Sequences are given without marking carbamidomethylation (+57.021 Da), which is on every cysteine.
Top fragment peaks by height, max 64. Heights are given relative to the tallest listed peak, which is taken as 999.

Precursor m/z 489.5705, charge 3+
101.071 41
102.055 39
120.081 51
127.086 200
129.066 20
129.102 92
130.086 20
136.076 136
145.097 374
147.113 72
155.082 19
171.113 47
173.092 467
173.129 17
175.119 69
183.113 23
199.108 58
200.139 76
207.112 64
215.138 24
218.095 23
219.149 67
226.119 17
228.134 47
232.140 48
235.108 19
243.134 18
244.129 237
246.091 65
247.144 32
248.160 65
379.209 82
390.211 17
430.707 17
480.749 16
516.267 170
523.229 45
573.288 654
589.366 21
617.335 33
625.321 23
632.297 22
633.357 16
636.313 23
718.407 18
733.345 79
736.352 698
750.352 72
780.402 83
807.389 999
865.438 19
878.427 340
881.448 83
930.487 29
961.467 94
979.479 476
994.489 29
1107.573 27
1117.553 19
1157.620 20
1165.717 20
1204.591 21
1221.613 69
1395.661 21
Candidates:
1) [+43.0058]-AMNLEM[+15.9949]ESNLKK (0.30)
Fragment ions: 129.102: y(1)-H2O, 147.113: y(1), 1221.613: y(10), 246.091: b(2), 102.055: imm E, 994.489: y(8), 930.487: y(8)-CH4SO, 1107.573: y(9), 218.095: a(2), 1204.591: y(10)-NH3, 589.366: y(5), 1157.620: y(10)-CH4SO, 130.086: y(1)-NH3, 865.438: y(7), 718.407: y(6)

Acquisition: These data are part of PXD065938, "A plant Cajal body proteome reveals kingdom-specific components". Sample organism: Nicotiana benthamiana. Experimental condition: material: leaf nuclear fractions and isolated Cajal bodies; extract: fluorescence-activated sorted nuclei and particles, crosslink reversed; method: label-free, Orbitrap Exploris 480, top20 HCD; pooled peak list. Protease used: trypsin. These are deconvoluted peaks, so an ion of higher charge, the precursor included, can appear at its 1+ m/z.